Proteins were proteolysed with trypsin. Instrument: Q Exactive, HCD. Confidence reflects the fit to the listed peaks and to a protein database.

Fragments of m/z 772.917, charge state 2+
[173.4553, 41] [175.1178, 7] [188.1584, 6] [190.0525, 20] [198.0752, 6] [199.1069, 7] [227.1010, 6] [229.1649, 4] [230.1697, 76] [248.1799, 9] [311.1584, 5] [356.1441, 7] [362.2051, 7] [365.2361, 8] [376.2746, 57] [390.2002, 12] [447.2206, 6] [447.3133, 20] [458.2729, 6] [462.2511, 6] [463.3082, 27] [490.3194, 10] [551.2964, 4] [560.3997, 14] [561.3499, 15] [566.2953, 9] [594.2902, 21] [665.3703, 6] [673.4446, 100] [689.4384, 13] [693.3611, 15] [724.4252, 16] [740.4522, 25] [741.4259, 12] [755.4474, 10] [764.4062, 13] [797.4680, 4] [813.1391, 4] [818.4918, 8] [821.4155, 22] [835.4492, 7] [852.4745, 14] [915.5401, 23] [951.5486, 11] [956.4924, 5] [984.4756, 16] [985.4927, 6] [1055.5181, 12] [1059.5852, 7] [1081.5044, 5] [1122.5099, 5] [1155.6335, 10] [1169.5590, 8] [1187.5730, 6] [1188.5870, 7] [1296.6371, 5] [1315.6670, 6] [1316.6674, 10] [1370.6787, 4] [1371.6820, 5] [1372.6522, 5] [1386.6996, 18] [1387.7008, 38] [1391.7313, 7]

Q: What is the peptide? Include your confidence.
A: [TMT6plex]-C[Carbamidomethyl]GFVQYANK[TMT6plex], probability 99%

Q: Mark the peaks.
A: 230.1697 cleaved tag; 362.2051 a1; 376.2746 y1; 390.2002 b1; 447.2206 b2; 490.3194 y2; 561.3499 y3; 566.2953 a3; 594.2902 b3; 693.3611 b4; 724.4252 y4; 764.4062 precursor-NH3^2; 821.4155 b5; 835.4492 y5-NH3; 852.4745 y5; 951.5486 y6; 984.4756 b6; 1055.5181 b7; 1155.6335 y8; 1169.5590 b8